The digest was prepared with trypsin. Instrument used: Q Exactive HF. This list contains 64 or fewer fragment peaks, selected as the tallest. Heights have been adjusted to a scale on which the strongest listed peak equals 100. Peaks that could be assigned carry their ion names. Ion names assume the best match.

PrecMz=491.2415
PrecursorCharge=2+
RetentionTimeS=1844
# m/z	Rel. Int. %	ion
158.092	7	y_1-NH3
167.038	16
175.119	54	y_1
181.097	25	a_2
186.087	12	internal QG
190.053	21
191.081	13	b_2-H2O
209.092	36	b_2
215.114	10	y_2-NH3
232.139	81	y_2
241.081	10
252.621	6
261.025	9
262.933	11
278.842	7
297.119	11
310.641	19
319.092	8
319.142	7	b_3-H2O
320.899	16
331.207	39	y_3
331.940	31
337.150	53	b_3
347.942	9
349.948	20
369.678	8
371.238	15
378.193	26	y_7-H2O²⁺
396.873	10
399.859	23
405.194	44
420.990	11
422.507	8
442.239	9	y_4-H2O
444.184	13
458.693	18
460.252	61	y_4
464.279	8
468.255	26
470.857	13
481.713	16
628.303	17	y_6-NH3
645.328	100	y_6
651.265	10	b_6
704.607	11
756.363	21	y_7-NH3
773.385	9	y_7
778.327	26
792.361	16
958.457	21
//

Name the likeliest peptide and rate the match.
(pyro)-QPQGQEVGR [99%]

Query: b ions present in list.
b2, b3 and b6.

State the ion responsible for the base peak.
The m/z 645.328 peak is y_6, meaning the last 6 residues (GQEVGR), charge 1+.

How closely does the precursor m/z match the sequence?
Theory gives m/z 491.2411; the error is then +0.9 ppm.

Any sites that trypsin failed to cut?
No missed cleavages.